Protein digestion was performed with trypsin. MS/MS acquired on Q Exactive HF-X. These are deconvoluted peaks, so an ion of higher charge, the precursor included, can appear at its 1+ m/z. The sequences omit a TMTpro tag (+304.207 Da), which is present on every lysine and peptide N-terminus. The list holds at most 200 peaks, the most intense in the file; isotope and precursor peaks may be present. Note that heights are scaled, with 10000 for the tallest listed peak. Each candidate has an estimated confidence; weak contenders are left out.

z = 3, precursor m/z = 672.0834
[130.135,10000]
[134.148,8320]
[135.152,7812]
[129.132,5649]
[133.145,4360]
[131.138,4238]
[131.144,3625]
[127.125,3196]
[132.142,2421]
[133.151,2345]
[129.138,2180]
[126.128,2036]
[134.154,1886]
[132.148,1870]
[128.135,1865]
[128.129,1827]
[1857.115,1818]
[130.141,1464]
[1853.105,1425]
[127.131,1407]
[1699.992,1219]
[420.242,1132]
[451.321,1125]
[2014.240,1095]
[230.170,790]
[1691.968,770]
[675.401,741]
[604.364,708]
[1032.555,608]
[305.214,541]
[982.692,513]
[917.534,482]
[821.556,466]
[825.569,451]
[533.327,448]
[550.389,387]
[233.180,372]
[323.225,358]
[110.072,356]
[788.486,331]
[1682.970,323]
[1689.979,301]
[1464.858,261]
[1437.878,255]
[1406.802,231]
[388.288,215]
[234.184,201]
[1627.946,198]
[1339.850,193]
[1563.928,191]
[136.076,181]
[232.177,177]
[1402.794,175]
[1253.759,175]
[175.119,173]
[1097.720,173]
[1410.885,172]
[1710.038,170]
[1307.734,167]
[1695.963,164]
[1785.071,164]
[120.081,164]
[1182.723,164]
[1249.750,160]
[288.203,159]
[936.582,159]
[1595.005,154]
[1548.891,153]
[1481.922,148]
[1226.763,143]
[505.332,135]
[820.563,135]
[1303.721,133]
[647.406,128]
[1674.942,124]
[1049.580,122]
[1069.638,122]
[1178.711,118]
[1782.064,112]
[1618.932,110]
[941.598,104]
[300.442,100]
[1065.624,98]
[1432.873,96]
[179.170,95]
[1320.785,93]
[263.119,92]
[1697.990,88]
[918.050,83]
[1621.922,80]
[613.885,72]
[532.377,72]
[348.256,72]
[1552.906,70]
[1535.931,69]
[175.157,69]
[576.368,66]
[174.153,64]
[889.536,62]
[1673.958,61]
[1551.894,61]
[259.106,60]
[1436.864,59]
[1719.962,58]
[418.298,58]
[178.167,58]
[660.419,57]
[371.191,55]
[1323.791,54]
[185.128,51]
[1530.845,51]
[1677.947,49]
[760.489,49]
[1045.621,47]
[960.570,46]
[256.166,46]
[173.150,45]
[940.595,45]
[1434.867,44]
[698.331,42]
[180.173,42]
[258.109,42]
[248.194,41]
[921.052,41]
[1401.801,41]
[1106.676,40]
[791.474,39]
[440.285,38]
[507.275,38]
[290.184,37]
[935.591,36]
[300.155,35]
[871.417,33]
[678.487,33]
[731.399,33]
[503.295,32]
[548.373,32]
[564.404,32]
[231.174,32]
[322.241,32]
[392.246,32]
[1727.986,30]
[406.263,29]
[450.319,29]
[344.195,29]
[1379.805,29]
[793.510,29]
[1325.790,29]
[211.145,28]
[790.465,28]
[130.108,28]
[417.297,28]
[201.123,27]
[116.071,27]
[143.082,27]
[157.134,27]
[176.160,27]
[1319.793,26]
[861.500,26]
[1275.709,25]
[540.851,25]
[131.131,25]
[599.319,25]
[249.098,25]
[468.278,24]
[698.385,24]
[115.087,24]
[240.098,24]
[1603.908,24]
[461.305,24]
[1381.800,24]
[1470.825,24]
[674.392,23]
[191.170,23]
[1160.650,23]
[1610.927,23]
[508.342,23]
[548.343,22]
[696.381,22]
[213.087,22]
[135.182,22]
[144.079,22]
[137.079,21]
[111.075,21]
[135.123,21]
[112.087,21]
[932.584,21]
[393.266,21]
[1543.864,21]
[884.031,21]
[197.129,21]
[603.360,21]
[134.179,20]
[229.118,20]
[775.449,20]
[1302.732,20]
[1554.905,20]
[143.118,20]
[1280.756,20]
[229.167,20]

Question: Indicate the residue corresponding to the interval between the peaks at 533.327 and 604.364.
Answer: Peak-to-peak difference 71.037; matches alanine (A), residue mass 71.037.

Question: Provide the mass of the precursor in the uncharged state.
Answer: Neutral mass = 3 × (m/z − 1.00728) = 2013.228 Da.

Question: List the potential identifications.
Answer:
1. DLAALEDKVK 0.99

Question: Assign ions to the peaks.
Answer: y1 (451.321); y2 (550.389); y3 (982.692); y4 (1097.720); y5 (1226.763); y5²⁺ (613.885); y6 (1339.850); y7 (1410.885); y8 (1481.922); y9 (1595.005); b1 (420.242); b2 (533.327); b3 (604.364); b4 (675.401); b5 (788.486); b6 (917.534); b7 (1032.555); b8 (1464.858); b9 (1563.928); y2-H2O (532.377); y4-NH3²⁺ (540.851); a1 (392.246); a2 (505.332); a3 (576.368); a4 (647.406); a5 (760.489); a6 (889.536); a8 (1436.864); a9 (1535.931); prec (2014.240); internal LAA (256.166); internal LEDK (790.465); whole tag (305.214); tag reporter (126.128); tag reporter (127.125); tag reporter (127.131); tag reporter (128.129); tag reporter (128.135); tag reporter (129.132); tag reporter (129.138); tag reporter (130.135); tag reporter (130.141); tag reporter (131.131); tag reporter (131.138); tag reporter (131.144); tag reporter (132.142); tag reporter (132.148); tag reporter (133.145); tag reporter (133.151); tag reporter (134.148); tag reporter (134.154); tag reporter (135.152)